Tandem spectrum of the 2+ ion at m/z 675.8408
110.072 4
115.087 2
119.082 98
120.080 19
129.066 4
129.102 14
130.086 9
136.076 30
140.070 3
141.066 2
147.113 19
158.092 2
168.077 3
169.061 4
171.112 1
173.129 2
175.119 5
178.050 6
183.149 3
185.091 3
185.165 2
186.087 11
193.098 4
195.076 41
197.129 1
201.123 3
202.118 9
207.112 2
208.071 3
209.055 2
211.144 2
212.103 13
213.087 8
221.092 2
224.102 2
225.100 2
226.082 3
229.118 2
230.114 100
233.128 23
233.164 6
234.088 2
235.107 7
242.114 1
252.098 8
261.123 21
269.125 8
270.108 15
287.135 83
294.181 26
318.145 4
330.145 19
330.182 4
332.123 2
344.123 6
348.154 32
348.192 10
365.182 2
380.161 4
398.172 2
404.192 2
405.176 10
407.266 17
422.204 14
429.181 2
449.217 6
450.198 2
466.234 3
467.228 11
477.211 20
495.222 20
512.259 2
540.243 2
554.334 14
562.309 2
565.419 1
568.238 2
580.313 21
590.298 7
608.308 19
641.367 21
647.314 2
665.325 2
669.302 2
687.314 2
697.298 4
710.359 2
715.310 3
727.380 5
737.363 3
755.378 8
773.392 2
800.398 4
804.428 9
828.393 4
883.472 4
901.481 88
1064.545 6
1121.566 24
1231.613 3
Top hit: TQGYPYSFLFK - very high, 99%
Modified residues: none
Chemical formula: C67H91N13O17
Calculated monoisotopic mass: 1349.6656 Da
Bonds covered: 9 of 10
Neutral mass: 1349.667 Da
Peak identities: 147.113: y1 | 294.181: y2 | 407.266: y3 | 554.334: y4 | 641.367: y5 | 804.428: y6 | 901.481: y7 | 1064.545: y8 | 1121.566: y9 | 230.114: b2 | 287.135: b3 | 450.198: b4 | 129.102: y1-H2O | 130.086: y1-NH3 | 883.472: y7-H2O | 1231.613: y10-H2O | 212.103: b2-H2O | 213.087: b2-NH3 | 269.125: b3-H2O | 270.108: b3-NH3 | 202.118: a2 | 422.204: a4 | 158.092: int QG-CO | 186.087: int QG | 193.098: int GY-CO | 207.112: int SF-CO | 221.092: int GY | 233.128: int YP-CO | 235.107: int SF | 261.123: int YP | 318.145: int GYP | 330.145: int PYS-H2O | 330.182: int SFL-H2O | 348.154: int PYS | 348.192: int SFL | 380.161: int YSF-H2O | 398.172: int YSF | 495.222: int PYSF | 608.308: int PYSFL | 755.378: int PYSFLF | 120.080: imm. F | 136.076: imm. Y

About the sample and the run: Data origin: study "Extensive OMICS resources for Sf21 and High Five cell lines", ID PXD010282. Organisms in this study: Spodoptera frugiperda and Trichoplusia ni. Enzymatic digestion was performed using trypsin. The software merged each recognised isotope cluster into one peak at charge 1.